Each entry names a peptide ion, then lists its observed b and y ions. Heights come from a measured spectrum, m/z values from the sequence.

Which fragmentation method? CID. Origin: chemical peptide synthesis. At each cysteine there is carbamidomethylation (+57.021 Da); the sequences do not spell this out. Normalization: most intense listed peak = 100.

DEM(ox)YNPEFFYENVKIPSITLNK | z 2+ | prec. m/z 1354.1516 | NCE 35
392.1122 (1) = b3
475.2875 (9) = y4
555.1755 (1) = b4
588.3715 (3) = y5
669.2184 (3) = b5
675.4036 (2) = y6
772.4564 (100) = y7
885.5404 (25) = y8
895.3138 (4) = b7
906.9984 (2) = y15²⁺
911.8851 (1) = b14²⁺
1013.6354 (25) = y9
1020.0460 (17) = y17²⁺
1042.3822 (8) = b8
1077.0675 (15) = y18²⁺
1112.7037 (8) = y10
1158.5991 (8) = y19²⁺
1189.4507 (9) = b9
1224.0774 (2) = b20²⁺
1226.7467 (16) = y11
1232.1168 (11) = y20²⁺
1296.6382 (21) = y21²⁺
1355.7893 (3) = y12
1481.5565 (3) = b11
1518.8527 (23) = y13
1595.5995 (2) = b12
1665.9210 (20) = y14
1694.6680 (13) = b13
1812.9895 (11) = y15
1822.7629 (3) = b14
1935.8469 (34) = b15
1942.0320 (2) = y16

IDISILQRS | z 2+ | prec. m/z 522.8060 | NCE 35
229.1183 (19) = b2
262.1510 (17) = y2
342.2024 (15) = b3
390.2096 (45) = y3
408.7505 (30) = y7²⁺
429.2344 (17) = b4
470.2847 (61) = b8²⁺
503.2936 (100) = y4
542.3184 (24) = b5
616.3777 (28) = y5
655.4025 (13) = b6
703.4097 (66) = y6
783.4611 (8) = b7
816.4938 (33) = y7
931.5208 (6) = y8

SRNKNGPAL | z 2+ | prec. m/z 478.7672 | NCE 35
203.1390 (4) = y2
244.1404 (12) = b2
300.1918 (23) = y3
357.2133 (15) = y4
358.1833 (23) = b3
377.7014 (23) = b7²⁺
413.2199 (100) = b8²⁺
435.2512 (42) = y8²⁺
471.2562 (8) = y5
486.2783 (31) = b4
599.3511 (8) = y6
600.3212 (31) = b5
657.3427 (35) = b6
713.3940 (15) = y7

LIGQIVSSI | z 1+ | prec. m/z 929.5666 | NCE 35
284.1969 (7) = b3
306.1660 (2) = y3
405.2344 (3) = y4
412.2554 (23) = b4
518.3184 (7) = y5
525.3395 (44) = b5
624.4079 (100) = b6
646.3770 (26) = y6
703.3985 (22) = y7
711.4399 (41) = b7
798.4720 (83) = b8
816.4825 (17) = y8

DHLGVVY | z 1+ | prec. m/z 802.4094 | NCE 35
253.0931 (6) = b2
281.1496 (1) = y2
366.1772 (13) = b3
380.2180 (2) = y3
423.1987 (14) = b4
522.2671 (70) = b5
550.3235 (7) = y5
621.3355 (100) = b6
687.3824 (7) = y6